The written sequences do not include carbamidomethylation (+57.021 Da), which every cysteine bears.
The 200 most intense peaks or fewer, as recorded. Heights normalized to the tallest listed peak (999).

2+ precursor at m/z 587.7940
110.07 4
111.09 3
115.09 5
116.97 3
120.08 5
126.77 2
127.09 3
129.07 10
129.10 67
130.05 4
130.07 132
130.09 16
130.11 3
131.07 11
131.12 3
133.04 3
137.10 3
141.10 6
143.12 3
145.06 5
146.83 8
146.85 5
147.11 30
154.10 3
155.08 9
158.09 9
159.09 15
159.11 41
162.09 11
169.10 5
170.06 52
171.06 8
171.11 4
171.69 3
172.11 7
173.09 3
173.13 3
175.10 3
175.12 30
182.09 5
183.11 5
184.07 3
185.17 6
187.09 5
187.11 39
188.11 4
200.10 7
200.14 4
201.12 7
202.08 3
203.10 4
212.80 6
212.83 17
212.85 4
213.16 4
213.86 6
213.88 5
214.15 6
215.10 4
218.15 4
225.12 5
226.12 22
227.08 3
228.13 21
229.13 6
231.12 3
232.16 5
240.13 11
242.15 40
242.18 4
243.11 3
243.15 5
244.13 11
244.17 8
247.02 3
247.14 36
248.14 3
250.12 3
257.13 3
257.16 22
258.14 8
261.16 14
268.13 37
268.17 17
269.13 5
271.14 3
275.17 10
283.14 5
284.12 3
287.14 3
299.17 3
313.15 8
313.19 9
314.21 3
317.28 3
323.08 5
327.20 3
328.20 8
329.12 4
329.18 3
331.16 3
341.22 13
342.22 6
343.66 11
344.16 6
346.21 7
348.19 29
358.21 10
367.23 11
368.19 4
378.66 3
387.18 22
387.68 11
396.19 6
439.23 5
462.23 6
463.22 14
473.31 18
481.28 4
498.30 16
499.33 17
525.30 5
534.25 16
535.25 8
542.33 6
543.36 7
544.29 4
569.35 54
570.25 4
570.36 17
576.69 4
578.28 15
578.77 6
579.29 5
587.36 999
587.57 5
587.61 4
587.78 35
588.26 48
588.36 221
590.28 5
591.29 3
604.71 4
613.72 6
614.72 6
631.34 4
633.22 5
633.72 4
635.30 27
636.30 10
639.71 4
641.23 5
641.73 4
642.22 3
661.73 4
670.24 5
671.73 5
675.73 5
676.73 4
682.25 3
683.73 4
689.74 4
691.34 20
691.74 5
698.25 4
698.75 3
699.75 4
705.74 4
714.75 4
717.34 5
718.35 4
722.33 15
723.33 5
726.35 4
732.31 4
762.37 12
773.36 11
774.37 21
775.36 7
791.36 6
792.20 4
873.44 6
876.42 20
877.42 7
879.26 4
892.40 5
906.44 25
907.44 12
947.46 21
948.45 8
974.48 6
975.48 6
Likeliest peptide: GAVANATQATDR
Estimated confidence: 0.90
PTMs: none | Molecular formula: C46H79N17O19 | Calculated mass: 1173.5738 Da | Precursor mass error: -0.3 ppm | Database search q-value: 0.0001 | Protein: Breast cancer anti-estrogen resistance protein 1 (bcar1, A0A8M9PM80) | Neutral mass: 1173.573 Da | Order not fixed by the main ion series: G1-A2, A9-D11
Peak identities:
175.12	y1+
947.46	y9+
228.13	b3+
691.34	y6+
876.42	y8+
762.37	y7+
129.07	b2+
158.09	y1-NH3+
877.42	y8+ iso1
462.23	y4+
396.19	b5-NH3+
590.28	y5+
200.14	a3+
591.29	y5+ iso1
299.17	b4+

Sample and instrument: The analysed material came from Danio rerio. Conditions of this sample: material: gastrointestinal tract. The proteins were cleaved with trypsin. Run on Q Exactive HF, fragmented with HCD.